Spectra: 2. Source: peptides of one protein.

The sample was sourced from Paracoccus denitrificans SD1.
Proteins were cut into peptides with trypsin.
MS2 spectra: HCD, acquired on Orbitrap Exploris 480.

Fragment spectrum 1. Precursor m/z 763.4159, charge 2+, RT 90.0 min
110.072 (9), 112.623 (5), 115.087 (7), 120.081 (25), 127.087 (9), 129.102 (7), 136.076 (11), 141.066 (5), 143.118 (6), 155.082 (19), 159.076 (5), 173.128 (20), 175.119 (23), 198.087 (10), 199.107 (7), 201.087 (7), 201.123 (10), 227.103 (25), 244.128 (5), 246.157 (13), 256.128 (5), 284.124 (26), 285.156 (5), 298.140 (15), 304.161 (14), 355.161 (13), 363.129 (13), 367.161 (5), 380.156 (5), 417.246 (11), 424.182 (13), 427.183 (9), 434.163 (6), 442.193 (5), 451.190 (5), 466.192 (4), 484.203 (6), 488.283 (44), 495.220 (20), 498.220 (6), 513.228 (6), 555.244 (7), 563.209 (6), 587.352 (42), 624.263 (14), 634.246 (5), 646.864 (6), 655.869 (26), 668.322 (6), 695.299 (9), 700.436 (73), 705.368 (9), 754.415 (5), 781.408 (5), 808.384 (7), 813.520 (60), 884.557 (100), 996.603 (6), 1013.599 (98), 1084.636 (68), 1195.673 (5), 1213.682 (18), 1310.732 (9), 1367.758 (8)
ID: GTGPEAEAILVALER
Conf.: 99%
Fragment matches: {"internal-GP-CO": 127.087, "b2-H2O+": 141.066, "internal-GP": 155.082, "b2+": 159.076, "y1+": 175.119, "b3-H2O+": 198.087, "internal-PE-CO": 199.107, "internal-EA": 201.087, "internal-PE": 227.103, "internal-TGP": 256.128, "internal-GPE": 284.124, "internal-PEA": 298.140, "y2+": 304.161, "internal-GPEA": 355.161, "y3+": 417.246, "b5-H2O+": 424.182, "internal-PEAE": 427.183, "b5+": 442.193, "y4+": 488.283, "b6-H2O+": 495.220, "internal-PEAEA": 498.220, "b6+": 513.228, "y5+": 587.352, "b7-H2O+": 624.263, "y12-H2O++": 646.864, "y12++": 655.869, "b8-H2O+": 695.299, "y6+": 700.436, "parent-H2O++": 754.415, "b9-H2O+": 808.384, "y7+": 813.520, "y8+": 884.557, "y9+": 1013.599, "y10+": 1084.636, "y11-H2O+": 1195.673, "y11+": 1213.682, "y12+": 1310.732, "y13+": 1367.758}

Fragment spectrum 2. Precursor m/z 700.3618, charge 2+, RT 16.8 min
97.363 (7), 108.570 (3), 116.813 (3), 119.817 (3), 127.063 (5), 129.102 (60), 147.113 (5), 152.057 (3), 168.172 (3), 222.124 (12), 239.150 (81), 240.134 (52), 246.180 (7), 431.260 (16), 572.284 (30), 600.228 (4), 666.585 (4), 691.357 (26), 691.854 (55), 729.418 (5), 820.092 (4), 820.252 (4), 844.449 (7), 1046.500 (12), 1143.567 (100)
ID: QKPSDDNALGQVK
Conf.: 99%
Fragment matches: {"y1-H2O+": 129.102, "y1+": 147.113, "b2-H2O+": 239.150, "b2-NH3+": 240.134, "y2+": 246.180, "y4+": 431.260, "y11++": 572.284, "internal-PSDDNA": 600.228, "parent-H2O++": 691.357, "parent-NH3++": 691.854, "y7+": 729.418, "y8+": 844.449, "y10+": 1046.500, "y11+": 1143.567}

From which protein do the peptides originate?
Peptidoglycan-binding domain 1 protein (Pden_1240, A1B1F1).

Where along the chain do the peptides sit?
GTGPEAEAILVALER (269-283), QKPSDDNALGQVK (403-415).

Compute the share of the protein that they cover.
Residue count: 28 covered of 535 total (5%).